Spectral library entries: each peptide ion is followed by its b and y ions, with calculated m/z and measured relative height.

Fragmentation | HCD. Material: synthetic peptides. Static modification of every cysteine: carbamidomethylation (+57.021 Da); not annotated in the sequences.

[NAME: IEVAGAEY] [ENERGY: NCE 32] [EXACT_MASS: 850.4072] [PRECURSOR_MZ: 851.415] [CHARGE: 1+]
mz	abundance [%]	Annotation
182.081	4	y1
243.134	100	b2
311.124	11	y2
342.202	45	b3
413.239	7	b4
439.182	3	y4
470.261	9	b5
510.219	8	y5
541.298	12	b6
609.288	5	y6
670.341	3	b7

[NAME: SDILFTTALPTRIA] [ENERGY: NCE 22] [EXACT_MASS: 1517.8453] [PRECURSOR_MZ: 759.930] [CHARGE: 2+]
mz	abundance [%]	Annotation
203.139	2	y2
316.150	25	b3
359.240	2	y3
429.234	21	b4
460.288	2	y4
545.816	1	y10 2+
557.341	100	y5
576.303	19	b5
602.358	3	y11 2+
658.864	12	b12 2+
670.425	36	y6
677.350	9	b6
715.406	8	b13 2+
741.462	23	y7
778.398	4	b7
842.509	22	y8
849.435	19	b8
943.557	38	y9
962.519	24	b9
1090.625	28	y10
1203.710	5	y11
1316.721	2	b12

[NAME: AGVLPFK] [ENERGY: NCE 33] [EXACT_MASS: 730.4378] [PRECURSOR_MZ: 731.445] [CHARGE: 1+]
mz	abundance [%]	Annotation
147.113	9	y1
228.134	26	b3
294.181	13	y2
341.218	4	b4
391.234	100	y3
438.271	3	b5
504.318	11	y4
585.340	1	b6

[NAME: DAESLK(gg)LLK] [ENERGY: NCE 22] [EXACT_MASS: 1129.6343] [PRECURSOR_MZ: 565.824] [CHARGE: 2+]
mz	abundance [%]	Annotation
147.113	100	y1
187.071	99	b2
260.197	43	y2
316.114	70	b3
373.281	39	y3
403.146	26	b4
408.271	5	y6 2+
472.792	92	y7 2+
508.311	37	y8 2+
516.230	14	b5
615.419	62	y4
728.503	31	y5
758.368	16	b6
815.535	98	y6
871.452	17	b7
944.578	44	y7
984.536	47	b8

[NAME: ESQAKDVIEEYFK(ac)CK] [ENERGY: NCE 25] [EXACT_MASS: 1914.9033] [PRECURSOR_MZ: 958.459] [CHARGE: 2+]
mz	abundance [%]	Annotation
147.113	5	y1
307.143	81	y2
345.140	33	b3
416.178	39	b4
477.249	58	y3
544.273	9	b5
624.317	42	y4
659.299	47	b6
750.874	32	y11 2+
758.368	62	b7
786.392	30	y12 2+
787.381	60	y5
850.422	20	y13 2+
871.452	44	b8
893.938	44	y14 2+
916.423	49	y6
1000.495	22	b9
1045.466	79	y7
1158.550	89	y8
1257.618	52	y9
1292.600	13	b11
1372.645	100	y10
1439.669	18	b12
1500.740	31	y11
1571.777	15	y12
1609.774	18	b13

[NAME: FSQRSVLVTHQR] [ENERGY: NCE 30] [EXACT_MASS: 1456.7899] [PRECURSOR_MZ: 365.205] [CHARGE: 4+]
mz	abundance [%]	Annotation
175.119	21	y1
220.622	28	y3 2+
271.146	24	y4 2+
303.178	31	y2
320.680	10	y5 2+
377.222	4	y6 2+
408.570	3	y10 3+
437.581	15	y11 3+
440.236	51	y3
541.284	100	y4
612.352	2	y10 2+
640.353	43	y5
753.437	9	y6